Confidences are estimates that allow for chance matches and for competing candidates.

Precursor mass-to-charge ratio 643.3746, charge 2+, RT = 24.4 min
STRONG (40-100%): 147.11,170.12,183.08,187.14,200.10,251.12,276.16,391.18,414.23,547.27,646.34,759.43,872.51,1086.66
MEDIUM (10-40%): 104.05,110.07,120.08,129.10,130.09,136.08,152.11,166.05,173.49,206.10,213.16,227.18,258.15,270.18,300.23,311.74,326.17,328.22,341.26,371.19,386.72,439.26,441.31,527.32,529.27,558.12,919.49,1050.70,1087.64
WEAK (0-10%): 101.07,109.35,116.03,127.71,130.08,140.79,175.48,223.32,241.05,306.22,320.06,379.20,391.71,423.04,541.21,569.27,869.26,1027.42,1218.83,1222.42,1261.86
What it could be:
  AQK[hydroxyisobutyryl]LLVGVDEK, good, 90%
Formula: C57H100N14O19; Calculated mass: 1284.7289 Da; Error: +4.5 ppm; Intensity explained: 56%; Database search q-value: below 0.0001; From protein: ATP-citrate synthase (Acly, Q91V92); Location: 149-159; Taxon: Mus musculus; Precursor neutral mass: 1284.735 Da; Residues the ladder does not order: A1-Q2, G7-V8
Fragment ions: immonium Q = 101.07; y(1)-H2O+ = 129.10; y(1)-NH3+ = 130.09; y(1)+ = 147.11; b(2)-NH3+ = 183.08; b(2)+ = 200.10; internal-LV = 213.16; internal-LL = 227.18; y(2)-H2O+ = 258.15; internal-LVG = 270.18; y(2)+ = 276.16; internal-K[hydroxyisobutyryl]L-CO = 300.23; internal-K[hydroxyisobutyryl]L = 328.22; internal-VGVD = 371.19; y(3)+ = 391.18; b(3)+ = 414.23; internal-K[hydroxyisobutyryl]LL = 441.31; b(4)+ = 527.32; y(5)-H2O+ = 529.27; y(5)+ = 547.27; y(6)+ = 646.34; y(7)+ = 759.43; y(8)+ = 872.51; y(9)+ = 1086.66

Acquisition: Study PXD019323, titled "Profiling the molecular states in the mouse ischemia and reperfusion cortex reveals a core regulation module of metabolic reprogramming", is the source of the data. Sample organism: Mus musculus. The digesting enzyme was trypsin. MS instrument: Q Exactive Plus | fragmentation: HCD.